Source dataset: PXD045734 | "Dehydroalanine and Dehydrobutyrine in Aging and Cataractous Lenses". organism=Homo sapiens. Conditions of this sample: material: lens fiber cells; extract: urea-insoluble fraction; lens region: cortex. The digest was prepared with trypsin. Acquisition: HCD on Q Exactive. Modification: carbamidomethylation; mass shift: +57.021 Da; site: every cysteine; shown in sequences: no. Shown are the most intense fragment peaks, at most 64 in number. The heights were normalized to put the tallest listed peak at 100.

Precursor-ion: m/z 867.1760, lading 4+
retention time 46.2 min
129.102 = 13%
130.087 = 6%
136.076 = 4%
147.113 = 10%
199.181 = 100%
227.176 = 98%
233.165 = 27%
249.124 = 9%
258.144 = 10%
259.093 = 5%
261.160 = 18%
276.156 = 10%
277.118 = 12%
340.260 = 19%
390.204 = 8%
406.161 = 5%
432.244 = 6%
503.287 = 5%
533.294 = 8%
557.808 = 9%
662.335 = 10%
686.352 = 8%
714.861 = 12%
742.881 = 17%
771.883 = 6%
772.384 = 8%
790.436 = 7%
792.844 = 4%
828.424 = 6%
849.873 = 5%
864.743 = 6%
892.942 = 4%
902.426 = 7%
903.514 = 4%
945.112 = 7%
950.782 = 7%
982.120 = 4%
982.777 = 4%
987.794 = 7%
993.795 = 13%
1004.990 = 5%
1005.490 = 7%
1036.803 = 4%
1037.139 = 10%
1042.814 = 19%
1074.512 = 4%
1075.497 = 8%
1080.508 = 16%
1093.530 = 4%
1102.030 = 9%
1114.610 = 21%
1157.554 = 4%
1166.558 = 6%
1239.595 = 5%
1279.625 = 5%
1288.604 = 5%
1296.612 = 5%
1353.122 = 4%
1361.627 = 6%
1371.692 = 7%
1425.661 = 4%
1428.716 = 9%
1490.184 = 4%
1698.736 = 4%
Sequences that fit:
1. IIIFEQEN(deam)FQGHSHELNGPCPNLKETGVEK, toss-up
2. IIIFEQ(deam)ENFQGHSHELNGPCPNLKETGVEK, long shot
3. IIIFEQENFQ(deam)GHSHELNGPCPNLKETGVEK, long shot
Same sequence; the site is what is uncertain.
Organism: Homo sapiens
Observed mass: 3464.675 Da
Identified fragments under the best match: y1 at 147.113; y2 at 276.156; y4 at 432.244; y5 at 533.294; y6 at 662.335; y7 at 790.436; y8 at 903.514; y10 at 1114.610; y10^2 at 557.808; y12 at 1371.692; y12^2 at 686.352; y13 at 1428.716; y13^2 at 714.861; y14^2 at 771.883; y15^2 at 828.424; y16^2 at 892.942; y18^2 at 1004.990; y20^2 at 1102.030; y22^2 at 1239.595; y24^2 at 1361.627; y25^2 at 1425.661; y25^3 at 950.782; y26^2 at 1490.184; y26^3 at 993.795; y27^3 at 1042.814; y28^3 at 1080.508; b2 at 227.176; b3 at 340.260; y1-H2O at 129.102; y1-NH3 at 130.087; y2-H2O at 258.144; y21-NH3^2 at 1157.554; y23-NH3^2 at 1288.604; y24-NH3^2 at 1353.122; a2 at 199.181; internal IF-CO at 233.165; internal FE-CO at 249.124; internal IF at 261.160; internal FE at 277.118; internal IFE at 390.204; internal IIFE at 503.287; y14^2 13C at 772.384; y18^2 13C at 1005.490